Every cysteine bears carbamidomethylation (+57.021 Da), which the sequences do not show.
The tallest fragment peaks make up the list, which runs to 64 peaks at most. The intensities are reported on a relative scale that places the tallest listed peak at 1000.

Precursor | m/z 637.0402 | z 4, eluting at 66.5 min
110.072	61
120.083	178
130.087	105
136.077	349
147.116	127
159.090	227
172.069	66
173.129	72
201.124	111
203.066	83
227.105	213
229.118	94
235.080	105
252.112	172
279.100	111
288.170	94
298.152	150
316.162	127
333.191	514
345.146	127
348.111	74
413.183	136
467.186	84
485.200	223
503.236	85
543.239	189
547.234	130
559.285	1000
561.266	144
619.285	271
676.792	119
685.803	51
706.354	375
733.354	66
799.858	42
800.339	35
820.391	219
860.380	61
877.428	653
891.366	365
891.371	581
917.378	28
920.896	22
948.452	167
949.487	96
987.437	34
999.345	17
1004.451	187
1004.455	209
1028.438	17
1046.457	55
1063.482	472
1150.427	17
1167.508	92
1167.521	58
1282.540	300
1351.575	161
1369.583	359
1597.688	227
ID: NHSHATQDLYDSIDAGNFPEWK, probability 0.99
Mods: none; Elemental formula: C112H157N31O38; Mass error: +0.4 ppm; Backbone bonds with an ion: 15 of 21; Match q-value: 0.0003; Measured neutral mass: 2544.132 Da
Ion assignments:
| m/z | ion |
|---|---|
| 110.072 | immonium H |
| 120.083 | immonium F |
| 130.087 | y(1)-NH3 |
| 136.077 | immonium Y |
| 147.116 | y(1) |
| 159.090 | immonium W |
| 173.129 | SI-CO internal |
| 201.124 | SI internal |
| 203.066 | DS internal |
| 229.118 | DL internal |
| 235.080 | b(2)-NH3 |
| 252.112 | b(2) |
| 316.162 | y(2)-NH3 |
| 333.191 | y(2) |
| 413.183 | PEW internal |
| 547.234 | b(5) |
| 559.285 | y(4) |
| 676.792 | b(12)-NH3^2+ |
| 706.354 | y(5) |
| 800.339 | b(21)^3+ |
| 820.391 | y(6) |
| 860.380 | y(7)-NH3 |
| 877.428 | y(7) |
| 891.371 | b(8) |
| 948.452 | y(8) |
| 987.437 | b(9)-NH3 |
| 1004.455 | b(9) |
| 1046.457 | y(9)-NH3 |
| 1063.482 | y(9) |
| 1167.521 | b(10) |
| 1282.540 | b(11) |
| 1351.575 | b(12)-H2O |
| 1369.583 | b(12) |
| 1597.688 | b(14) |

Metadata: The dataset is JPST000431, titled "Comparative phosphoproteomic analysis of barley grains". Recorded for this sample: organism: Hordeum vulgare; material: seed embryo; extract: phosphopeptide enrichment (HAMMOC). Proteolysis: trypsin. The measurements were made on TripleTOF 5600.